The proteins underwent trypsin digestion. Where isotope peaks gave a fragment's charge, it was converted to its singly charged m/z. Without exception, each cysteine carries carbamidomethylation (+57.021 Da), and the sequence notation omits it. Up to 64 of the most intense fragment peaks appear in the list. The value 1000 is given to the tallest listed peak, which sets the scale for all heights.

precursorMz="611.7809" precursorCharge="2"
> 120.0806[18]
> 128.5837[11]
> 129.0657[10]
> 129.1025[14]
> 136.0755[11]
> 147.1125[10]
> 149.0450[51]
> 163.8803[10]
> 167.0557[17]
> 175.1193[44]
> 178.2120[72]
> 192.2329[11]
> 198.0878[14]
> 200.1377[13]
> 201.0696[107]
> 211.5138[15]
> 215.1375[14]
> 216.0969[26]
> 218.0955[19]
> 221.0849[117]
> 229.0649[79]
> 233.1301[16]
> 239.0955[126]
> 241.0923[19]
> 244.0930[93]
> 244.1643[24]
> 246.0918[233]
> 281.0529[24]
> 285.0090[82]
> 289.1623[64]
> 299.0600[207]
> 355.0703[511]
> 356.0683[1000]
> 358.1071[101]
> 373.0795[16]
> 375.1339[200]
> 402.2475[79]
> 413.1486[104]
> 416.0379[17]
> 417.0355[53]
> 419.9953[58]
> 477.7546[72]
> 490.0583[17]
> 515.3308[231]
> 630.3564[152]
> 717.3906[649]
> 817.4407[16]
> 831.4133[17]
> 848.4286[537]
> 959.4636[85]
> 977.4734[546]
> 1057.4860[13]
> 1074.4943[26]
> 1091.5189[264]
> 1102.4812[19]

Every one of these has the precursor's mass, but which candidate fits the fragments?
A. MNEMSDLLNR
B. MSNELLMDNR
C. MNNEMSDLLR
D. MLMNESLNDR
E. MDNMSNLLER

Which one? A, MNEMSDLLNR. Matched fragment ions of the b and y series: 11 for A, 3 for B, 4 for C, 2 for D and 2 for E.

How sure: almost certain
Peak annotations: 175.1193 [y1]; 216.0969 [internal NE-CO]; 218.0955 [a2]; 229.0649 [b2-NH3]; 244.0930 [internal NE]; 246.0918 [b2]; 289.1623 [y2]; 358.1071 [b3-NH3]; 375.1339 [b3]; 402.2475 [y3]; 515.3308 [y4]; 630.3564 [y5]; 717.3906 [y6]; 848.4286 [y7]; 959.4636 [y8-H2O]; 977.4734 [y8]; 1074.4943 [y9-NH3]; 1091.5189 [y9]